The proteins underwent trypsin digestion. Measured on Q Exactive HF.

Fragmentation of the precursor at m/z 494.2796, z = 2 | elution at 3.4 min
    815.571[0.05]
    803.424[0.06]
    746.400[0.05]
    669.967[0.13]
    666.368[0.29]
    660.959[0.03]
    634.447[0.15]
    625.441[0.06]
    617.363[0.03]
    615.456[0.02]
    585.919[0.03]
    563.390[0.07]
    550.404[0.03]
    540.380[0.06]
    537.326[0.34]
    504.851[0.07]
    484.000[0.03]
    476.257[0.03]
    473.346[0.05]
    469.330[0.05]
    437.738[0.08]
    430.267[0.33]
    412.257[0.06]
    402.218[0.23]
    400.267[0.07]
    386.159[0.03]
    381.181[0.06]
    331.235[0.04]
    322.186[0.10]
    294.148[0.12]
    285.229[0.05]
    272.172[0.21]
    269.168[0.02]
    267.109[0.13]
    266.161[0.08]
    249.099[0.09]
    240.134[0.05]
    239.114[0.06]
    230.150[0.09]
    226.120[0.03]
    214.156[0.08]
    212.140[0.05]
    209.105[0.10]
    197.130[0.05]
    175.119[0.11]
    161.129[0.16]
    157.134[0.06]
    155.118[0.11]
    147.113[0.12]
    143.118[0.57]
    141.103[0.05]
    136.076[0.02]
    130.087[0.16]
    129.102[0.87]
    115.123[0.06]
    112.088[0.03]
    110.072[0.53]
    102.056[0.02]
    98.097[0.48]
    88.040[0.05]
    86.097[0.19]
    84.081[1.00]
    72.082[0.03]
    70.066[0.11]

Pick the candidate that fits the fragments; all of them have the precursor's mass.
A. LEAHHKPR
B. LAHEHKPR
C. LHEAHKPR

(B)
Looking at matched b and y ions, we get 7 for A, 11 for B and 7 for C.

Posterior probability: 99%
Marked peaks: 70.066 immonium P; 84.081 immonium K-NH3; 86.097 immonium L/I; 102.056 immonium E; 110.072 immonium H; 112.088 immonium R-NH3; 157.134 a2; 175.119 y1; 226.120 b4++; 269.168 y4++; 272.172 y2; 322.186 b3; 400.267 y3; 402.218 y6++; 437.738 y7++; 537.326 y4; 666.368 y5; 803.424 y6